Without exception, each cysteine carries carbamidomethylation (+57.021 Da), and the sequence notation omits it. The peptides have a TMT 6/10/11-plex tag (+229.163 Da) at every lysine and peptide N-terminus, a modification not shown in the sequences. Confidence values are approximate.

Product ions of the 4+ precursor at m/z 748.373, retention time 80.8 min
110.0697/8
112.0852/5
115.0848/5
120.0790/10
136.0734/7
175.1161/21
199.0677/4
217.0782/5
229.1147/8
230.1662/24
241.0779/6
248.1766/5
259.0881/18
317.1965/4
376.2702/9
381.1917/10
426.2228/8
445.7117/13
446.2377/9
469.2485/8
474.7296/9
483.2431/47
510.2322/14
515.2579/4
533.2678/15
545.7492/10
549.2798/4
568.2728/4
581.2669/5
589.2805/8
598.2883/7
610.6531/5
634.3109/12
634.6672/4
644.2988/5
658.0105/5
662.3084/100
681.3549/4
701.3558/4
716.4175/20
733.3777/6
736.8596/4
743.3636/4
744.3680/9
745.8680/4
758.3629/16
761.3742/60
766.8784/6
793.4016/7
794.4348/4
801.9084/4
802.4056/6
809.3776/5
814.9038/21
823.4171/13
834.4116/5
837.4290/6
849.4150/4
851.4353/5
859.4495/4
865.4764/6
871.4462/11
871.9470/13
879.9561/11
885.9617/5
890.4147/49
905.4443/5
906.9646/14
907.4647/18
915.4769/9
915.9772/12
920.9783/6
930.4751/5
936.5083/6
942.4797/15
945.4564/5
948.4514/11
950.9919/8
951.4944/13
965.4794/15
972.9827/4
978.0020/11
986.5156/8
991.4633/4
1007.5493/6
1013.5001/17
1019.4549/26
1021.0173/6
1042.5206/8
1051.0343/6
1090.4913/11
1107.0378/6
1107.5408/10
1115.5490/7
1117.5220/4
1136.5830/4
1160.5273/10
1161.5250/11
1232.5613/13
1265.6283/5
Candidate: SESEVEEAAAIIAQRPDNPREFFR
Chance of being right: 99%
Modified residues: only the fixed ones | Calculated monoisotopic mass: 2989.5097 Da | Cleavages seen: 18 of 23 | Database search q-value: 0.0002 | From protein: Drebrin (Dbn1, Q9QXS6) | Protein's organism: Mus musculus | Observed mass: 2989.463 Da | Residues whose order the peaks leave open: A13-R15, P16-D17, P19-R20
Assigned peaks: 175.1161 (y1), 469.2485 (y3), 598.2883 (y4), 851.4353 (y6), 426.2228 (y6 2+), 965.4794 (y7), 483.2431 (y7 2+), 589.2805 (y9 2+), 766.8784 (y12 2+), 823.4171 (y13 2+), 549.2798 (y13 3+), 879.9561 (y14 2+), 915.4769 (y15 2+), 610.6531 (y15 3+), 950.9919 (y16 2+), 986.5156 (y17 2+), 658.0105 (y17 3+), 1051.0343 (y18 2+), 1115.5490 (y19 2+), 317.1965 (b1), 446.2377 (b2), 533.2678 (b3), 662.3084 (b4), 761.3742 (b5), 890.4147 (b6), 1019.4549 (b7), 1090.4913 (b8), 1161.5250 (b9), 1232.5613 (b10), 907.4647 (b15 2+), 1013.5001 (b17 2+), 581.2669 (y4-NH3), 834.4116 (y6-NH3), 948.4514 (y7-NH3), 474.7296 (y7-NH3 2+), 1160.5273 (y9-NH3), 758.3629 (y12-NH3 2+), 814.9038 (y13-NH3 2+), 871.4462 (y14-NH3 2+), 906.9646 (y15-NH3 2+), 942.4797 (y16-NH3 2+), 978.0020 (y17-NH3 2+), 1042.5206 (y18-NH3 2+), 1107.0378 (y19-NH3 2+), 515.2579 (b3-H2O), 644.2988 (b4-H2O), 743.3636 (b5-H2O), 634.3109 (a4), 733.3777 (a5), 991.4633 (a7), 199.0677 (int ES-H2O), 217.0782 (int ES), 229.1147 (int EV), 241.0779 (int EE-H2O), 259.0881 (int EE), 112.0852 (Imm-R-NH3), 120.0790 (Imm-F), 230.1662 (whole tag), 871.9470 (y14-NH3 2+ isotope), 915.9772 (y15 2+ isotope), 951.4944 (y16 2+ isotope), 1107.5408 (y19-NH3 2+ isotope)

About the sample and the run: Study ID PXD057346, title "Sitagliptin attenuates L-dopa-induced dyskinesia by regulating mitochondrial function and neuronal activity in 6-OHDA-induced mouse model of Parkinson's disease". Biological source: Mus musculus. Sample conditions: run type: fraction series; material: striatum; mixed conditions: vehicle + L-dopa and sitagliptin + L-dopa; fraction: fraction 11. Protease used: trypsin. The peptide ions were fragmented by HCD; the mass spectrometer was Orbitrap Exploris 240.